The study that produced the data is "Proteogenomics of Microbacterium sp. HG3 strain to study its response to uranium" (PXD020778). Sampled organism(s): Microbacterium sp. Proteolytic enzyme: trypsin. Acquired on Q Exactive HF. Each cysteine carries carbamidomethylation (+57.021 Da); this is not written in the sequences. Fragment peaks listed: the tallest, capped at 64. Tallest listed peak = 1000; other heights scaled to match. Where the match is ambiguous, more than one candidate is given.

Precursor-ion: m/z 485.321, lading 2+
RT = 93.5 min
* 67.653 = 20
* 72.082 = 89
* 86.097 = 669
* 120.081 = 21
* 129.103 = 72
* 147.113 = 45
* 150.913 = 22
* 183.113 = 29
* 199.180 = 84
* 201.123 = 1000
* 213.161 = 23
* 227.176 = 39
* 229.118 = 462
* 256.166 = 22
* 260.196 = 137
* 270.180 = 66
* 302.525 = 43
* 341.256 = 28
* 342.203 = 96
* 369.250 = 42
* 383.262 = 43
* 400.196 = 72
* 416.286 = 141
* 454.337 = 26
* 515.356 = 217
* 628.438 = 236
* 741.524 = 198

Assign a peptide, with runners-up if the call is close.
DLLLVGVLK (99%)

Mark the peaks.
147.113 y1, 260.196 y2, 416.286 y4, 515.356 y5, 628.438 y6, 741.524 y7, 229.118 b2, 342.203 b3, 129.103 y1-H2O, 341.256 y3-H2O, 201.123 a2, 199.180 internal LL-CO, 213.161 internal LV, 227.176 internal LL, 256.166 internal VGV, 270.180 internal LVG, 369.250 internal LVGV, 72.082 imm(V), 86.097 imm(L/I)

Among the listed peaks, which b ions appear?
b2 and b3.